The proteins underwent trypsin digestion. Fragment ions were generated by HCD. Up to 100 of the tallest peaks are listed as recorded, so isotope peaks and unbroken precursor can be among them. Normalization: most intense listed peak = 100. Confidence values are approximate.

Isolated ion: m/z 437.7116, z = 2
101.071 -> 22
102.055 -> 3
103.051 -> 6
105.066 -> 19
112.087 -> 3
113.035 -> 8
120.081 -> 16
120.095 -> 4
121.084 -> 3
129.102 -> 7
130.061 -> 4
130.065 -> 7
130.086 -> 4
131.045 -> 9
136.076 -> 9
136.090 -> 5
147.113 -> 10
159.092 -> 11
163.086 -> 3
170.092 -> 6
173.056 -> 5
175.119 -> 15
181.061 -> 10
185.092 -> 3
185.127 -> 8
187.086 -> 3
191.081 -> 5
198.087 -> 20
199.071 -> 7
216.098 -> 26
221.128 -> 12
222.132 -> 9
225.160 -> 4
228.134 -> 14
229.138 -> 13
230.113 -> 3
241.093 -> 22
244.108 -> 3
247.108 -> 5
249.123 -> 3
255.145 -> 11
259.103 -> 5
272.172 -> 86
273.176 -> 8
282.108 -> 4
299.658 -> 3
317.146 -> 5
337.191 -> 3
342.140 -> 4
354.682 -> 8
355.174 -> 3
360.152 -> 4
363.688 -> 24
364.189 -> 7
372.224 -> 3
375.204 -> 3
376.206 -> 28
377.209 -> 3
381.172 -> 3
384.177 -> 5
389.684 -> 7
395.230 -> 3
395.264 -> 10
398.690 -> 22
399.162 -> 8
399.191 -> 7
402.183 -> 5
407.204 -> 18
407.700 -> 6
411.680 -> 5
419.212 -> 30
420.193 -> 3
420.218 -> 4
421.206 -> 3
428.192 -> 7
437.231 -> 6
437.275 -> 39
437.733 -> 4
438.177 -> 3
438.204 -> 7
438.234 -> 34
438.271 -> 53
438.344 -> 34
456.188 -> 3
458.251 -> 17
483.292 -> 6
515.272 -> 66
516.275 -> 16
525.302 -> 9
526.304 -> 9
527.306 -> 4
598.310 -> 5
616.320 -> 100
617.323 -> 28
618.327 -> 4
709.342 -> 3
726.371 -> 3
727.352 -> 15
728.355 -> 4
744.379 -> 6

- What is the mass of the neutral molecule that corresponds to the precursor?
  873.409 Da, found by subtracting 1.00728 from the m/z and multiplying the difference by 2.

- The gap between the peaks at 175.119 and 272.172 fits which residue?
  The residue mass of proline (P) is 97.053, which matches the gap of 97.053.

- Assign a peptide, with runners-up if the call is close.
  (+43.01)-SQTGWPR, 99%

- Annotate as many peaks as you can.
  616.320: y5
272.172: y2
515.272: y4
617.323: y5 iso1
363.688: y6-H2O^2+
241.093: b2-H2O
101.071: imm. Q
458.251: y3
516.275: y4 iso1
727.352: y6-NH3
175.119: y1
255.145: y2-NH3
159.092: imm. W
131.045: b1
399.162: b4-H2O
273.176: y2 iso1
364.189: y6-H2O^2+ iso1
744.379: y6
103.051: a1
598.310: y5-H2O
259.103: b2
728.355: y6-NH3 iso1
342.140: b3-H2O
618.327: y5 iso2
360.152: b3
244.108: int. GW
726.371: y6-H2O
299.658: y5-H2O^2+
112.087: imm. R-NH3
230.113: int. QT

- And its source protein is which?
  Cleavage and polyadenylation specificity factor subunit 5 (NUDT21, O43809), residues 9 to 15.

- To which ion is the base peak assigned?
  The ion y5 gives the peak at m/z 616.320; it corresponds to the last 5 residues (TGWPR), charge 1+.

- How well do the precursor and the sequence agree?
  The mass error is -0.8 ppm, as the calculated m/z is 437.7119.